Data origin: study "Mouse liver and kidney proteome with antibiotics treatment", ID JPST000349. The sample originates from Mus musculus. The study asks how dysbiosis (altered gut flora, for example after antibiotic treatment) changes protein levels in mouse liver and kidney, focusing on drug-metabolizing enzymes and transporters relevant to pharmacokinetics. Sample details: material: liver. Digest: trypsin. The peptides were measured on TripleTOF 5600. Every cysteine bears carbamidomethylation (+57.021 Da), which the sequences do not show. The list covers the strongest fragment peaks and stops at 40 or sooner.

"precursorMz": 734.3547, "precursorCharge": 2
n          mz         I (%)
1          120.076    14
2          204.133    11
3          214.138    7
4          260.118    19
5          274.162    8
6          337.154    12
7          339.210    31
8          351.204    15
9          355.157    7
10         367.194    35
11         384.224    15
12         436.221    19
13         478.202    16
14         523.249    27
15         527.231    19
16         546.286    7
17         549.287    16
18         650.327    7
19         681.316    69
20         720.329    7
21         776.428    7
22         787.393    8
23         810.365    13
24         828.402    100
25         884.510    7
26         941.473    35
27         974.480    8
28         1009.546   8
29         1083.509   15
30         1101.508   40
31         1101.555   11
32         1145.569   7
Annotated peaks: y2 +GK = 204.13, y3 +F = 351.20, y5 +GD = 523.25, y7 +GT = 681.32, y8 +F = 828.40, y9 +I = 941.47, y10 +C = 1101.51, y12²⁺ +VV = 650.33, b4 = 367.19, b5 +C = 527.23, b7 +IF = 787.39, y8-H2O = 810.37, y10-H2O = 1083.51
Top candidate: (-17.03)-QGVVCIFGTGDFGK, firm
PTMs: cyclisation to pyroglutamate on the N-terminus
Formula: C66H98N16O20S
Mass error: +5.8 ppm
Matched intensity: 63%
Cleavages seen: 8 of 13
Species: Mus musculus
Stretches of unproven order: Q1-G2, G8-T9, G10-D11, G13-K14